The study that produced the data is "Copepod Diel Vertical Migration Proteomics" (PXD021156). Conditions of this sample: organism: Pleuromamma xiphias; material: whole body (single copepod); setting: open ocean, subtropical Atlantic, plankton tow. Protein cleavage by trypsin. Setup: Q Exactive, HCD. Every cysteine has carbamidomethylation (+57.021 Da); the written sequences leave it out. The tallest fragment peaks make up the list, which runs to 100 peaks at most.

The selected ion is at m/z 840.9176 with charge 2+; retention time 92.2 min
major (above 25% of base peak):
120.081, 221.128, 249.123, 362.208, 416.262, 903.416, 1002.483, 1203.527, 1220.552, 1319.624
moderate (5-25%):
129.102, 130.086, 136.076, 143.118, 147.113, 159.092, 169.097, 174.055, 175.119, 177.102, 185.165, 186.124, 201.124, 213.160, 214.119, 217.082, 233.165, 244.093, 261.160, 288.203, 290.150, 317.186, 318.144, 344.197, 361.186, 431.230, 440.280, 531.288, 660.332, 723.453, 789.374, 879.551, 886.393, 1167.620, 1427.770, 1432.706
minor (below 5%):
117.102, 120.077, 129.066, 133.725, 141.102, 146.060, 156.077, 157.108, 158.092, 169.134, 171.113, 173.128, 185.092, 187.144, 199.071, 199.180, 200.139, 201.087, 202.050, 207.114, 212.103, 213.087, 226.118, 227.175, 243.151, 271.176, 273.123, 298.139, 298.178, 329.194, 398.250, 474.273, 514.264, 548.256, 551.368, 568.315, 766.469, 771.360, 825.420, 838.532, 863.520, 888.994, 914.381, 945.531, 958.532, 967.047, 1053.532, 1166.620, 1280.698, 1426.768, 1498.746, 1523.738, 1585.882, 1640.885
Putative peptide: TFLVW[Dioxidation]VNEEDQIR
P(correct): 45%
Not ruled out: TFLVW[Dioxidation]VNEEDQLR 45%
The sequence fits with Ile and with Leu.
Ion assignments, taking the likeliest candidate:
120.081: imm(F)
157.108: y1-H2O
158.092: y1-NH3
159.092: imm(W)
175.119: y1
185.165: internal LV-CO
186.124: internal VN-CO
213.160: internal LV
214.119: internal VN
221.128: a2
233.165: internal FL-CO
244.093: internal NE
249.123: b2
261.160: internal FL
271.176: y2-NH3
288.203: y2
290.150: internal VW[Dioxidation]-CO
318.144: internal VW[Dioxidation]
344.197: b3-H2O
362.208: b3
398.250: y3-H2O
416.262: y3
431.230: internal LVW[Dioxidation]
514.264: y4-NH3
531.288: y4
660.332: y5
771.360: y6-H2O
789.374: y6
886.393: y7-NH3
903.416: y7
1002.483: y8
1203.527: y9-NH3
1220.552: y9
1319.624: y10
1432.706: y11